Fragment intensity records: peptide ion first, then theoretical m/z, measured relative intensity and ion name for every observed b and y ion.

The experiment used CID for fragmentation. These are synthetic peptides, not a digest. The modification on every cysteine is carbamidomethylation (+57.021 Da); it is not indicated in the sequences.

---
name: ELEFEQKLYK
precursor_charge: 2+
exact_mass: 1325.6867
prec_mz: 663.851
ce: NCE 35
mz_array: [243.134, 310.176, 340.211, 372.177, 404.732, 423.260, 478.266, 519.245, 542.787, 551.355, 590.798, 599.329, 648.288, 679.414, 776.346, 808.456, 904.441, 955.525, 1017.525, 1084.567, 1180.589]
intensity_array: [10, 38, 2, 12, 1, 21, 39, 5, 77, 22, 2, 53, 11, 43, 7, 54, 10, 100, 42, 52, 43]
annotation: ["b2", "y2", "y5^2+", "b3", "y6^2+", "y3", "y7^2+", "b4", "y8^2+", "y4", "b9^2+", "y9^2+", "b5", "y5", "b6", "y6", "b7", "y7", "b8", "y8", "b9"]

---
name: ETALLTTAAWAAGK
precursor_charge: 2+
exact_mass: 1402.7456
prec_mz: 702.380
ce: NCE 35
mz_array: [204.134, 275.171, 302.135, 346.208, 415.219, 528.303, 532.288, 551.816, 587.335, 603.325, 629.350, 637.859, 674.362, 730.398, 775.410, 801.435, 872.472, 876.457, 989.541, 1058.552, 1102.625, 1129.589, 1173.663, 1200.626, 1257.647]
intensity_array: [3, 5, 3, 11, 8, 21, 23, 1, 3, 31, 13, 2, 37, 4, 40, 12, 10, 100, 44, 9, 9, 7, 6, 12, 3]
annotation: ["y2", "y3", "b3", "y4", "b4", "b5", "y5", "y11^2+", "y12^2+", "y6", "b6", "y13^2+", "y7", "b7", "y8", "b8", "b9", "y9", "y10", "b10", "y11", "b11", "y12", "b12", "b13"]

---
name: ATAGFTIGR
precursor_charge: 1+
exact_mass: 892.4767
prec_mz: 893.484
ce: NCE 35
mz_array: [301.151, 345.224, 446.272, 448.219, 549.267, 593.341, 650.362, 662.351, 719.372, 721.399, 822.447]
intensity_array: [16, 53, 41, 16, 59, 41, 63, 39, 16, 100, 25]
annotation: ["b4", "y3", "y4", "b5", "b6", "y5", "y6", "b7", "b8", "y7", "y8"]

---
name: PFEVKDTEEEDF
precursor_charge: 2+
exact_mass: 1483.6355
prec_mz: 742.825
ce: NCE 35
mz_array: [245.128, 281.113, 358.684, 374.171, 410.156, 473.239, 473.729, 538.251, 539.198, 601.334, 602.772, 660.286, 668.241, 694.299, 716.361, 769.289, 817.409, 884.316, 946.452, 1012.411, 1075.494, 1111.479, 1204.537, 1240.522, 1319.564, 1387.590]
intensity_array: [8, 7, 2, 14, 2, 15, 4, 4, 4, 6, 16, 100, 3, 4, 7, 3, 6, 5, 22, 14, 27, 13, 19, 18, 4, 4]
annotation: ["b2", "y2", "b6^2+", "b3", "y3", "b4", "b8^2+", "b9^2+", "y4", "b5", "b10^2+", "b11^2+", "y5", "y11^2+", "b6", "y6", "b7", "y7", "b8", "y8", "b9", "y9", "b10", "y10", "b11", "y11"]

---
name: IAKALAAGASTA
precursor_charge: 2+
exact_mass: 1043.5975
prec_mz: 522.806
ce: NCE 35
mz_array: [185.128, 191.103, 278.135, 284.694, 313.223, 320.213, 348.724, 349.172, 384.261, 406.193, 427.758, 430.745, 466.264, 477.230, 478.282, 497.345, 548.267, 568.382, 639.419, 661.352, 696.440, 732.389, 767.477, 854.509, 860.484, 931.521]
intensity_array: [8, 17, 23, 1, 18, 1, 1, 4, 29, 47, 12, 10, 40, 72, 52, 100, 73, 81, 99, 14, 23, 22, 80, 42, 33, 6]
annotation: ["b2", "y2", "y3", "b6^2+", "b3", "b7^2+", "b8^2+", "y4", "b4", "y5", "b10^2+", "y10^2+", "y11^2+", "y6", "b11^2+", "b5", "y7", "b6", "b7", "y8", "b8", "y9", "b9", "b10", "y10", "y11"]

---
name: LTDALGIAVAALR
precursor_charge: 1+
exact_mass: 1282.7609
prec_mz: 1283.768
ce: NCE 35
mz_array: [713.467, 755.430, 770.488, 883.572, 954.609, 996.572, 1069.636]
intensity_array: [2, 2, 2, 3, 100, 1, 5]
annotation: ["y7", "b8", "y8", "y9", "y10", "b11", "y11"]

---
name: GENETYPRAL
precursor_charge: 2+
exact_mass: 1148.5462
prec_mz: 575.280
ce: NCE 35
mz_array: [187.071, 301.114, 359.240, 430.157, 456.293, 474.215, 482.248, 509.733, 531.205, 546.770, 619.356, 694.268, 720.404, 791.321, 849.446, 947.422, 963.489, 1018.459]
intensity_array: [1, 2, 8, 9, 100, 3, 21, 22, 17, 11, 32, 35, 28, 2, 5, 4, 3, 2]
annotation: ["b2", "b3", "y3", "b4", "y4", "b8^2+", "y8^2+", "b9^2+", "b5", "y9^2+", "y5", "b6", "y6", "b7", "y7", "b8", "y8", "b9"]

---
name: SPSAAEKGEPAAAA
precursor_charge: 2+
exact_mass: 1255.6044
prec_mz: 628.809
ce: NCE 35
mz_array: [232.129, 343.161, 400.219, 414.198, 513.249, 536.767, 543.241, 548.767, 584.286, 586.283, 671.336, 714.378, 843.421, 857.400, 914.458, 1025.490, 1072.527, 1096.527]
intensity_array: [1, 2, 21, 2, 6, 1, 5, 56, 100, 5, 3, 4, 5, 30, 4, 4, 2, 6]
annotation: ["y3", "b4", "y5", "b5", "b11^2+", "y12^2+", "b6", "b12^2+", "b13^2+", "y7", "b7", "y8", "y9", "b9", "y10", "b11", "y12", "b12"]

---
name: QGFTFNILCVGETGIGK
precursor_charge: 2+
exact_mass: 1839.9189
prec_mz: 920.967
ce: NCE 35
mz_array: [317.218, 333.156, 374.240, 434.203, 475.287, 581.272, 604.330, 630.834, 661.352, 695.315, 704.369, 754.893, 760.420, 808.399, 828.427, 856.937, 1033.535, 1081.514, 1146.619, 1180.582, 1237.603, 1260.662, 1366.646, 1407.730, 1467.694, 1508.778, 1524.715, 1637.799, 1694.821]
intensity_array: [2, 4, 8, 3, 20, 3, 9, 1, 79, 4, 4, 2, 29, 9, 6, 2, 100, 4, 25, 15, 2, 38, 5, 13, 4, 14, 1, 8, 3]
annotation: ["y3", "b3", "y4", "b4", "y5", "b5", "y6", "y12^2+", "y7", "b6", "y13^2+", "y14^2+", "y8", "b7", "y15^2+", "y16^2+", "y10", "b9", "y11", "b10", "b11", "y12", "b12", "y13", "b13", "y14", "b14", "b15", "b16"]

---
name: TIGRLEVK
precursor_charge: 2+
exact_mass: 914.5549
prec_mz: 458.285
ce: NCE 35
mz_array: [147.113, 215.139, 246.181, 351.219, 407.761, 428.262, 488.308, 541.346, 670.388, 701.430, 769.457]
intensity_array: [9, 4, 51, 4, 4, 3, 1, 3, 100, 36, 32]
annotation: ["y1", "b2", "y2", "y6^2+", "y7^2+", "b4", "y4", "b5", "b6", "y6", "b7"]

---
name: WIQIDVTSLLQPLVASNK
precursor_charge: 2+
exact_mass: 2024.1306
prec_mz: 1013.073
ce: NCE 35
mz_array: [348.188, 419.225, 428.229, 485.290, 518.293, 541.313, 541.832, 631.377, 656.340, 685.406, 728.430, 742.920, 755.409, 799.462, 856.456, 863.491, 920.033, 943.488, 969.573, 1056.572, 1082.657, 1169.656, 1270.737, 1297.715, 1369.805, 1484.832, 1507.852, 1597.916, 1606.920, 1677.957]
intensity_array: [5, 24, 8, 2, 7, 2, 1, 1, 8, 3, 100, 5, 19, 2, 84, 11, 3, 10, 57, 24, 17, 74, 38, 53, 6, 17, 3, 7, 19, 9]
annotation: ["y3", "y4", "b3", "y9^2+", "y5", "b4", "y10^2+", "y6", "b5", "y13^2+", "y7", "y14^2+", "b6", "y15^2+", "b7", "y16^2+", "y17^2+", "b8", "y9", "b9", "y10", "b10", "y12", "b11", "y13", "y14", "b13", "y15", "b14", "b15"]

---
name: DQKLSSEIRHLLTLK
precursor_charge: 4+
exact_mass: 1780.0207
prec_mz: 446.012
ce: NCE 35
mz_array: [147.113, 244.093, 260.197, 331.890, 361.245, 362.739, 372.188, 374.905, 398.879, 403.915, 432.926, 470.621, 474.329, 485.272, 497.332, 507.951, 513.319, 529.285, 545.646, 556.005, 561.853, 572.304, 587.413, 597.815, 605.369, 648.885, 654.357, 705.427, 710.899, 761.423, 788.378]
intensity_array: [4, 8, 4, 56, 22, 6, 4, 4, 6, 20, 28, 24, 22, 4, 18, 38, 100, 2, 6, 2, 10, 2, 6, 22, 18, 16, 20, 12, 4, 4, 4]
annotation: ["y1", "b2", "y2", "y8^3+", "y3", "y6^2+", "b3", "y9^3+", "b10^3+", "y10^3+", "y11^3+", "y12^3+", "y4", "b4", "y8^2+", "b13^3+", "y13^3+", "b9^2+", "b14^3+", "y14^3+", "y9^2+", "b5", "y5", "b10^2+", "y10^2+", "y11^2+", "b11^2+", "y12^2+", "b12^2+", "b13^2+", "b7"]